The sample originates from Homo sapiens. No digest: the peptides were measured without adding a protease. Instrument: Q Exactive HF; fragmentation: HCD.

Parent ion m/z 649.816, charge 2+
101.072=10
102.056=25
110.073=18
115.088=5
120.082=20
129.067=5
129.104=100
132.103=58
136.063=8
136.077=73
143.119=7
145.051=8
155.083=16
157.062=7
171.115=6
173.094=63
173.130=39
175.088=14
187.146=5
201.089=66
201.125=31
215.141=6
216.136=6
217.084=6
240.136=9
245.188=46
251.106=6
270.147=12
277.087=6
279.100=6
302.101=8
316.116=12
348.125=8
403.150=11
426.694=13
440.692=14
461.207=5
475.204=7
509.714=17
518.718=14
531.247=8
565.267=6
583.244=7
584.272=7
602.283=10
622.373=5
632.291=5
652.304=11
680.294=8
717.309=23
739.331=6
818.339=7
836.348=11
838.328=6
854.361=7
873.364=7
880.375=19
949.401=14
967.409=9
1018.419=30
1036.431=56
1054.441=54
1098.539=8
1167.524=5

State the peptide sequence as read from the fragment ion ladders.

The neutral mass calculated from the precursor m/z 649.816 and charge 2+ is 1297.617 Da.

Reading from the C-terminal end, the y series starts at water plus a proton (19.018):
y1 132.103: +113.085 = L/I
y2 245.188: +113.085 = L/I
y 1098.539: +853.351 = residues left unassigned
Delta (MH+ - last y): 200.09 = a gap consistent with A + E

b series, N-terminal end first, starting from the mass of a proton (1.007):
b2 201.089: +200.082 = a gap consistent with A + E, or C + P
b3 316.116: +115.027 = D
b4 403.150: +87.034 = S
b5 531.247: +128.097 = K
b6 602.283: +71.036 = A
b7 717.309: +115.026 = D
b8 880.375: +163.066 = Y
b9 967.409: +87.034 = S
b10 1054.441: +87.032 = S
b11 1167.524: +113.083 = L/I
Whole peptide (MH+, less water) minus the last b ion: 113.09 = L/I

Combined: {200.082}DSKADYSSLL. These steps give only the mass of each gap. Mass does not tell L from I, so L stands for either.

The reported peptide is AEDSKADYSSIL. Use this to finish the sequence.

Gap 200.082 -> AE (200.080)
The peptide's calculated mass is 1297.604 Da.

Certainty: near certain
Fragment annotation:
102.056,imm(E)
132.103,y1
136.077,imm(Y)
173.094,a2
173.130,internal SI-CO
201.089,b2
201.125,internal SI
216.136,internal SK
245.188,y2
251.106,internal YS
279.100,internal DY
316.116,b3
403.150,b4
440.692,b8++
475.204,b9-H2O++
518.718,b10-H2O++
531.247,b5
584.272,b11++
602.283,b6
717.309,b7
880.375,b8
949.401,b9-H2O
967.409,b9
1036.431,b10-H2O
1054.441,b10
1098.539,y10
1167.524,b11